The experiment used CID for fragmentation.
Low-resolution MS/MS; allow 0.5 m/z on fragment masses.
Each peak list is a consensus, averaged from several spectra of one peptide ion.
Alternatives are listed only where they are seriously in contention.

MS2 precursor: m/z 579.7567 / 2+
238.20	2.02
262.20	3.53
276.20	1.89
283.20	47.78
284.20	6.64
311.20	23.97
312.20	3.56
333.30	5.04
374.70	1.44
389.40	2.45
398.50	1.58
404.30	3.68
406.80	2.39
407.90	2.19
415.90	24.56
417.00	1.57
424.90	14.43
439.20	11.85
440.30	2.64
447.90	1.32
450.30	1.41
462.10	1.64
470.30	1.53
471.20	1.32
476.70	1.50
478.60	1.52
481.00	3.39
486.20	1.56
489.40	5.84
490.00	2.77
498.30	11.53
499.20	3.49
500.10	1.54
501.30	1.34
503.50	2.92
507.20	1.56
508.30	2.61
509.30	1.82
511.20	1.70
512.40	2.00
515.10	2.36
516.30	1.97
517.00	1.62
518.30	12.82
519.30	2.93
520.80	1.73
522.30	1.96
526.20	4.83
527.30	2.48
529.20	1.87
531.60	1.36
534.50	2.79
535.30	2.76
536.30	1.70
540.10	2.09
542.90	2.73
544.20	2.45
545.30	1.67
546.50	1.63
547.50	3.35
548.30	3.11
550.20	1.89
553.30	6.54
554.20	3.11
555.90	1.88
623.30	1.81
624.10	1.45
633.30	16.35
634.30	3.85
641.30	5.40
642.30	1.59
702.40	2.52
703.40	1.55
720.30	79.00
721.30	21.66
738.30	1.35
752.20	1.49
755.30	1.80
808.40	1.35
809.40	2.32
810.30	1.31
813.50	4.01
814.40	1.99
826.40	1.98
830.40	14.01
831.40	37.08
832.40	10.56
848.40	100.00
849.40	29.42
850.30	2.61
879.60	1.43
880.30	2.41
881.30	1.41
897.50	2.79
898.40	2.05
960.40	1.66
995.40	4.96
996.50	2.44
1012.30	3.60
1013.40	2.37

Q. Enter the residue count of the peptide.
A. A total of 10 residues.

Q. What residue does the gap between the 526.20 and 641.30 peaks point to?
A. Peak-to-peak difference 115.10; matches aspartate (D), residue mass 115.03.

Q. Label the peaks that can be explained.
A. {"y2 +DK": 262.20, "y3 +A": 333.30, "y4 +A": 404.30, "y5 +N": 518.30, "y6 +D": 633.30, "y7 +S": 720.30, "y8 +Q": 848.40, "y8^2": 424.90, "b2 +YF": 311.20, "b3 +Q": 439.20, "b4 +S": 526.20, "b5 +D": 641.30, "b8 +NAA": 897.50, "y7-H2O": 702.40, "y8-H2O": 830.40, "y8-NH3": 831.40, "y8-H2O^2": 415.90, "b4-H2O": 508.30, "b7-NH3": 809.40, "b8-NH3": 880.30, "a2": 283.20, "a4 or y9^2": 498.30, "b3+i": 440.30, "y5+i": 519.30, "y6+i": 634.30, "b5+i": 642.30, "y7+i": 721.30, "b7-NH3+i": 810.30, "y8-NH3+i": 832.40, "y8+i": 849.40, "b8-NH3+i": 881.30, "b8+i": 898.40}

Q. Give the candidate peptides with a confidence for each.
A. YFQSDNAADK (99%)

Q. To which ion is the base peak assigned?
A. mz=848.40; ion=y8; description=the last 8 residues (QSDNAADK), charge 1+